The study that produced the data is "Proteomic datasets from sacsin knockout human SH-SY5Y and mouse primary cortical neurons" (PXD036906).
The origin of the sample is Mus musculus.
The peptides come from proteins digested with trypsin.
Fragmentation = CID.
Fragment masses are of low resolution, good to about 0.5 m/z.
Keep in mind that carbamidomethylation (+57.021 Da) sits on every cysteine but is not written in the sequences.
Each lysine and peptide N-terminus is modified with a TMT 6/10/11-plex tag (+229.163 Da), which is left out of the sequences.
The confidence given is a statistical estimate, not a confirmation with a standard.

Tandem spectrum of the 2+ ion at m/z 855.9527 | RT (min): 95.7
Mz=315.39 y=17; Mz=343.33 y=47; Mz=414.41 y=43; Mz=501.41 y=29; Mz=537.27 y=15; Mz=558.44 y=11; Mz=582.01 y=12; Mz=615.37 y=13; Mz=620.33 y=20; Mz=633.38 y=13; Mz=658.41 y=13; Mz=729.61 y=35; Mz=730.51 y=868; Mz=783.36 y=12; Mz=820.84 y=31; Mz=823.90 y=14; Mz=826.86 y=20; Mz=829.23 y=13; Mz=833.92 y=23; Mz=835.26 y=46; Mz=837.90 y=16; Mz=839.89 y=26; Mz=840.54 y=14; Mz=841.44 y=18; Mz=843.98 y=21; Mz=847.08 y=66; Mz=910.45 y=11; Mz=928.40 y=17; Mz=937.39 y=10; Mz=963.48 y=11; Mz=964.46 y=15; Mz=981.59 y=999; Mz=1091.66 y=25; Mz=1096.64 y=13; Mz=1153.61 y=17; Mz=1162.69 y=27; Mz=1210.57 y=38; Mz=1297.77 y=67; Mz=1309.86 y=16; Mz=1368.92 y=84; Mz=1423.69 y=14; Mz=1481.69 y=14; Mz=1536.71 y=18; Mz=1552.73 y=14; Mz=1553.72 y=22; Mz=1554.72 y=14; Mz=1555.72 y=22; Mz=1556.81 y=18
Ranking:
1) LASGGDPTYAFNIR, probability 99%
Mods: only the fixed ones
Error: -1.8 ppm
Cleavages seen: 6 of 13
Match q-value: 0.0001
Taxon: Mus musculus
Assigned peaks: 981.59 [y8], 1210.57 [y11 +GGD], 1297.77 [y12 +S], 1368.92 [y13 +A], 343.33 [b1 +L], 414.41 [b2 +A], 501.41 [b3 +S], 730.51 [b6 +GGD], 1091.66 [b9 +PTY], 1162.69 [b10 +A], 847.08 [prec-H2O 2+]